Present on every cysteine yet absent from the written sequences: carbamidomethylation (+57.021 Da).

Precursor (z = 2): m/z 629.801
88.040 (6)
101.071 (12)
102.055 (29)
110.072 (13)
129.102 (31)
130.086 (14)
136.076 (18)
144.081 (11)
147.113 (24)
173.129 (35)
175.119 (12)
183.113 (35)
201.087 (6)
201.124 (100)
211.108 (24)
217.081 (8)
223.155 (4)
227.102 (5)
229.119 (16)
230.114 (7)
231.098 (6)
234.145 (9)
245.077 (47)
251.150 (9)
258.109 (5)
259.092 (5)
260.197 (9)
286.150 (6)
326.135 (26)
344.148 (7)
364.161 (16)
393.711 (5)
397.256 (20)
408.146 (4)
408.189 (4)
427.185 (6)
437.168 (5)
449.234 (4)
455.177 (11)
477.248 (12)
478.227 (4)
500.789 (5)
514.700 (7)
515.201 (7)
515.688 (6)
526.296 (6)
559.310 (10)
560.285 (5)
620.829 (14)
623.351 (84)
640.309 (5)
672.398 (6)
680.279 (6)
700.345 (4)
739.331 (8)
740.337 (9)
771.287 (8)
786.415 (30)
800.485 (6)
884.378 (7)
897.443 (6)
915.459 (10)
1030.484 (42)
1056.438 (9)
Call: EVDEYPEHIK (99%)
Mods: none
Chemical formula: C56H83N13O20
Monoisotopic mass: 1257.5877 Da
Explained intensity: 68%
Bond coverage: 8 of 9
Protein's organism: Homo sapiens
Observed mass: 1257.587 Da
Interpreted peaks:
88.040 (6) imm D
101.071 (12) ?
102.055 (29) a1
110.072 (13) imm H
129.102 (31) y1-H2O
130.086 (14) y1-NH3
136.076 (18) imm Y
144.081 (11) ?
147.113 (24) y1
173.129 (35) ?
175.119 (12) ?
183.113 (35) ?
201.087 (6) ?
201.124 (100) a2
211.108 (24) b2-H2O
217.081 (8) int(DE-CO)
223.155 (4) int(HI-CO)
227.102 (5) int(PE)
229.119 (16) b2
230.114 (7) ?
231.098 (6) ?
234.145 (9) ?
245.077 (47) int(DE)
251.150 (9) int(HI)
258.109 (5) ?
259.092 (5) ?
260.197 (9) y2
286.150 (6) ?
326.135 (26) b3-H2O
344.148 (7) b3
364.161 (16) int(PEH)
393.711 (5) y6 2+
397.256 (20) y3
408.146 (4) ?
408.189 (4) ?
427.185 (6) ?
437.168 (5) ?
449.234 (4) ?
455.177 (11) b4-H2O
477.248 (12) int(PEHI)
478.227 (4) ?
500.789 (5) ?
514.700 (7) ?
515.201 (7) ?
515.688 (6) ?
526.296 (6) y4
559.310 (10) ?
560.285 (5) ?
620.829 (14) ?
623.351 (84) y5
640.309 (5) ?
672.398 (6) ?
680.279 (6) ?
700.345 (4) ?
739.331 (8) ?
740.337 (9) ?
771.287 (8) ?
786.415 (30) y6
800.485 (6) ?
884.378 (7) ?
897.443 (6) y7-H2O
915.459 (10) y7
1030.484 (42) y8
1056.438 (9) ?

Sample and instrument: This one is from Homo sapiens. Fragmented using HCD.